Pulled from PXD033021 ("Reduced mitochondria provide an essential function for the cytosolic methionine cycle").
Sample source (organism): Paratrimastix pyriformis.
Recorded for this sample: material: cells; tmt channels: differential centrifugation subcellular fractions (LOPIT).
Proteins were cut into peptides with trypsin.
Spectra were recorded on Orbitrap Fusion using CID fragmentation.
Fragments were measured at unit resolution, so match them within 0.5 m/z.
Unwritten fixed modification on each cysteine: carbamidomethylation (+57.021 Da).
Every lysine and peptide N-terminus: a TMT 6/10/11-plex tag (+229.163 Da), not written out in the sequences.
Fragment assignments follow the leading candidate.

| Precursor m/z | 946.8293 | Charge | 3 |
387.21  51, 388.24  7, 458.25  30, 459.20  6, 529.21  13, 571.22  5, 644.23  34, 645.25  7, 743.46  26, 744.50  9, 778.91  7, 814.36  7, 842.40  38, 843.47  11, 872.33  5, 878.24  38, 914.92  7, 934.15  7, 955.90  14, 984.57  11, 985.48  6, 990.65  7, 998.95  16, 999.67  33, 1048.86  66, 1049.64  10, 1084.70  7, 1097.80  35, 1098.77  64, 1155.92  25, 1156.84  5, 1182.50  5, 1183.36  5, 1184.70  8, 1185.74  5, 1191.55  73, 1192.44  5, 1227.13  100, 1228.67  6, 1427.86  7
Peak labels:
mz,ion
387.21,y3
529.21,y5
644.23,y6
743.46,y7
842.40,y8
1084.70,y10
571.22,b3
814.36,b5
1097.80,b8
1184.70,b9
1427.86,b11
878.24,b14^2
998.95,b16^2
1048.86,b17^2
1155.92,b19^2
1227.13,b21^2
458.25,y4 or b2
984.57,b7 or y18^2
1191.55,y22^2 or b20^2
388.24,y3 iso1
645.25,y6 iso1
744.50,y7 iso1
843.47,y8 iso1
1185.74,b9 iso1
Match: LDLDQGLLSDQQQAEIVVDAAPDR [0.99]
Molecular formula: C118[13C]4H201N32[15N]O44; Theoretical neutral mass: 2837.4610 Da; Error: +1.8 ppm; Matched intensity: 76%; Backbone bonds with an ion: 11 of 23; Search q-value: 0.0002; Protein match: Uncharacterized protein (PAPYR_5221, A0ABQ8UI81); Location: 292-315; Taxon: Paratrimastix pyriformis; Neutral mass: 2837.466 Da